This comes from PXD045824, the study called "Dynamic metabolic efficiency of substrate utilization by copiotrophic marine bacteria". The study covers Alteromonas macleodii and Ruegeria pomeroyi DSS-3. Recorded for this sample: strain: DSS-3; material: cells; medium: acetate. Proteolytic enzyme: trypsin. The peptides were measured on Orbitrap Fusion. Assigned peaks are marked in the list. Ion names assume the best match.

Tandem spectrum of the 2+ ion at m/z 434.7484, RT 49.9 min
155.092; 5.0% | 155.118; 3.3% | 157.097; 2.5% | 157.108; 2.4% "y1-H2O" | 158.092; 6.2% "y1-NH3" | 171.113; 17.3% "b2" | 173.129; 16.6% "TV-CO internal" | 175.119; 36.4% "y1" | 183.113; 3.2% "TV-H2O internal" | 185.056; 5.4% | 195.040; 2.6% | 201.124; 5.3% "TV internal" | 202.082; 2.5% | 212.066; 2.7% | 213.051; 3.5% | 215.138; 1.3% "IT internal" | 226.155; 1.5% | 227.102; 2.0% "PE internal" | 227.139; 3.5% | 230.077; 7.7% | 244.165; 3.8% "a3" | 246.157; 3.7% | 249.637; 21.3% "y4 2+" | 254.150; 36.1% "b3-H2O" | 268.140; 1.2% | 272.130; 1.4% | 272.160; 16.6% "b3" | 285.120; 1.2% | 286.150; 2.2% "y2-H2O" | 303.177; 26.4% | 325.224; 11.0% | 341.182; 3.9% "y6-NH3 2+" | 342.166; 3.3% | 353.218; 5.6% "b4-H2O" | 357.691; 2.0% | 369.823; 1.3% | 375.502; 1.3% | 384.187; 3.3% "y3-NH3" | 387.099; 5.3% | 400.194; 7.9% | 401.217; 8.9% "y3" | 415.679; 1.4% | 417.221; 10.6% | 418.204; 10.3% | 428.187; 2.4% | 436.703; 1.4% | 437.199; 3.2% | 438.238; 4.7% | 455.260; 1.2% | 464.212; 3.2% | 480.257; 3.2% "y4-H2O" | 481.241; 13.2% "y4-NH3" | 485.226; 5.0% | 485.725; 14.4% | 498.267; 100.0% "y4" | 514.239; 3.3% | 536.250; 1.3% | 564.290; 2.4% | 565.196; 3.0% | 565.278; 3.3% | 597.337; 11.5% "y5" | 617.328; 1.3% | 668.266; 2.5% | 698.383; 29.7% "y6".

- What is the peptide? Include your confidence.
  GITVPPER
Conf.: very high

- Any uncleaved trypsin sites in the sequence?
  No missed cleavages.

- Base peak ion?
  m/z 498.267, ion y4, the last 4 residues (PPER), charge 1+.

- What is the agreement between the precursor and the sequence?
  theoretical_mz=434.7480; error=+1.0 ppm.

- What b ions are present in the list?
  b2 and b3.